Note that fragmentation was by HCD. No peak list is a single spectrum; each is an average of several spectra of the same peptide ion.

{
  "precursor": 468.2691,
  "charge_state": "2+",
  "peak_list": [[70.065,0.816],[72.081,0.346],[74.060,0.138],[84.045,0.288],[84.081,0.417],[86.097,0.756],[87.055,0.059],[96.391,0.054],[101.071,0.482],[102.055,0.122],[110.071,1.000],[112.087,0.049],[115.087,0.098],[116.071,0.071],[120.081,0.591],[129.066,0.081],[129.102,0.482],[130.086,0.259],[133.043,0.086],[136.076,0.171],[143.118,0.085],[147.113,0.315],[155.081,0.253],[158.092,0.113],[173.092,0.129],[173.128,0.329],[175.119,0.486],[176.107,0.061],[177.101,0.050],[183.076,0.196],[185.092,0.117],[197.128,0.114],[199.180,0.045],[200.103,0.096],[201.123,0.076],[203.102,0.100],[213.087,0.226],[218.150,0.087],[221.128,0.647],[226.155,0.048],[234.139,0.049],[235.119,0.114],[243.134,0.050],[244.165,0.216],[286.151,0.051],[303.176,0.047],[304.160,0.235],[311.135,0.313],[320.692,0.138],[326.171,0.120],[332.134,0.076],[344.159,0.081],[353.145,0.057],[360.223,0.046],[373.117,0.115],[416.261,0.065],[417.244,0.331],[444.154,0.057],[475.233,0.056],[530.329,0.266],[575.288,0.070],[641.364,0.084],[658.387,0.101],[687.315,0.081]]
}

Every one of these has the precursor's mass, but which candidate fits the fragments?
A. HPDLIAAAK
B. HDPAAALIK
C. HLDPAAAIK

The answer is A, HPDLIAAAK.

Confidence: 99%
Fragment annotation:
immonium P	70.065
immonium K-NH3	84.081
immonium L/I	86.097
immonium H	110.071
y1-H2O	129.102
y1-NH3	130.086
y1	147.113
y2-NH3	201.123
y2	218.150
b2	235.119
internal PDL	326.171
b3-H2O	332.134
y4	360.223